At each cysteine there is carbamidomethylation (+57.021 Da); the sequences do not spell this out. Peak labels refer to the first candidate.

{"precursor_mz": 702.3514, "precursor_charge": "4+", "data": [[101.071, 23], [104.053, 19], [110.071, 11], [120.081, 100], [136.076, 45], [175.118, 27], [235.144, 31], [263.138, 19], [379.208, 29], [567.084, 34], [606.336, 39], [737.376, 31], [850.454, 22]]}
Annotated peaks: Q immonium = 101.07; M immonium = 104.05; H immonium = 110.07; F immonium = 120.08; Y immonium = 136.08; y1 = 175.12; a2 = 235.14; b2 = 263.14; y3 = 379.21; y5 = 606.34; y6 = 737.38; y7 = 850.45
Peptide: YVMFHLVNFKDGETFQLMNLFGR - good, 90%
Calculated monoisotopic mass: 2805.3771 Da
Precursor mass error: -0.2 ppm
Explained intensity: 92%
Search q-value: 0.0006

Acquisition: The sample derives from Rattus norvegicus. Sample details: method: nanoLC-MS/MS, data-dependent acquisition, label-free. Digestion of the proteins employed trypsin.